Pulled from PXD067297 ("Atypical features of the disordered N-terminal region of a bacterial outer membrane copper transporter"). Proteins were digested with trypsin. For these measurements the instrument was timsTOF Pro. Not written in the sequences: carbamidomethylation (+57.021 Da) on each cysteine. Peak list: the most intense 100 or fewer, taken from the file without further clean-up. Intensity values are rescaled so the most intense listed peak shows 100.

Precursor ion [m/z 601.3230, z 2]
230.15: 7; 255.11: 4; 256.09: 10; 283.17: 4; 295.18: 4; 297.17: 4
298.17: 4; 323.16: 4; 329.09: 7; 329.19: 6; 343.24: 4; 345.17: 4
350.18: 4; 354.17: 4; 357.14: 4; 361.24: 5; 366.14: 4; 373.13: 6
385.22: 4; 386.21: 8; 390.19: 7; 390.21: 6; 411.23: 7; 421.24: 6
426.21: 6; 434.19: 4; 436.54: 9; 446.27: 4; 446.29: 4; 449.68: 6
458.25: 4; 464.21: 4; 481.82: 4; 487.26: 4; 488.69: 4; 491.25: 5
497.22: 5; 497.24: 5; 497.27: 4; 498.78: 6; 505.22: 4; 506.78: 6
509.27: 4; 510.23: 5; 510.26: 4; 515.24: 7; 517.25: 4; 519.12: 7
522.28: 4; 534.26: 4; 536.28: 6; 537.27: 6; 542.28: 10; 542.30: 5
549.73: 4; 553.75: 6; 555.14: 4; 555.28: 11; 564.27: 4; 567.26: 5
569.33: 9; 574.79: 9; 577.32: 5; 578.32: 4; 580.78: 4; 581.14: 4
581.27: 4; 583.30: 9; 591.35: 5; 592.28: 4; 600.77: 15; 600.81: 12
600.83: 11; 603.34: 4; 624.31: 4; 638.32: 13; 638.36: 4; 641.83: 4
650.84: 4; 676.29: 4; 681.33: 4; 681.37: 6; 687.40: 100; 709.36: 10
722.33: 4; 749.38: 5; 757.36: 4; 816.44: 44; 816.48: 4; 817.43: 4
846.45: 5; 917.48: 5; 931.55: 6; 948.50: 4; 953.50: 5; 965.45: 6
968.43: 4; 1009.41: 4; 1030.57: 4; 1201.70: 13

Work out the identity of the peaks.
y3: 361.24
y6: 687.40
y7: 816.44
y9: 1030.57
b4: 386.21
b5: 515.24
y2-H2O: 230.15
y3-H2O: 343.24
y9-H2O²⁺: 506.78
b3-H2O: 255.11
b3-NH3: 256.09
b5-H2O: 497.24
b7-H2O: 722.33

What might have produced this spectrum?
GNTIEPQTITK (confidence 99%)

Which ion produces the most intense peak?
Identity of m/z 687.40: y6 - the last 6 residues (PQTITK), charge 1+.